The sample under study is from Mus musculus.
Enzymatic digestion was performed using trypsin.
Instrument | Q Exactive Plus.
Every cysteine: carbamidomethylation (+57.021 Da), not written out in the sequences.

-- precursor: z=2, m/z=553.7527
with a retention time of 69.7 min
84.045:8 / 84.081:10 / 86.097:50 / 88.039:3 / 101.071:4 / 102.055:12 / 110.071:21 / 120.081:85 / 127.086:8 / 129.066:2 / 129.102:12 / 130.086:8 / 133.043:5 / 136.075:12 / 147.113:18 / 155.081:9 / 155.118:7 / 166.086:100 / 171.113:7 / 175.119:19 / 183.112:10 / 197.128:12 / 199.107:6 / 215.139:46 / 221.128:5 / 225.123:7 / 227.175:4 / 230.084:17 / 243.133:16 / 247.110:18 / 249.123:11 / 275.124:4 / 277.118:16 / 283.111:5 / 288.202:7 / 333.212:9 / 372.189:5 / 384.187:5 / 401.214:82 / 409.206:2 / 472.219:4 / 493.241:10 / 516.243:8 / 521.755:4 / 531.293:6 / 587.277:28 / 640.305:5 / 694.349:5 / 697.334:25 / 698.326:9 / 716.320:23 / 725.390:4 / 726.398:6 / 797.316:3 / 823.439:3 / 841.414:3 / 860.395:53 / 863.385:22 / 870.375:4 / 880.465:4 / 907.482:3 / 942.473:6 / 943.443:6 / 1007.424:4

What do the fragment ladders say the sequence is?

The uncharged mass of the precursor at m/z 553.7527 (2+) is 1105.491 Da.

y series (read from the C-terminus; start 19.018, water plus a proton):
y1 147.113: +128.095 = K
y? 333.212: +186.099 = a gap consistent with W, or S + V
y? 493.241: +160.029 = C(+57.02)
y? 640.305: +147.064 = F
y? 697.334: +57.029 = G
y? 860.395: +163.061 = Y
y? 1007.424: +147.029 = M(+15.99)
Last y -> MH+ (whole peptide): 99.07 = V

Partial sequence: VM(ox)YGFC{186.099}K.

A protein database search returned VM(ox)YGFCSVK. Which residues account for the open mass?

The gap of 186.099 is SV, calculated 186.100.
Its calculated mass is 1105.494 Da, and the precursor gives 1105.491.

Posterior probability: 0.99
Peak labels: Imm-K-NH3 = 84.081, Imm-F = 120.081, y1-H2O = 129.102, y1-NH3 = 130.086, Imm-C(cam) = 133.043, Imm-Y = 136.075, y1 = 147.113, b2-CH4SO = 183.112, b2 = 247.110, y3 = 333.212, y4 = 493.241, precursor-CH4SO 2+ = 521.755, y5 = 640.305, y6 = 697.334, y7 = 860.395, y8 = 1007.424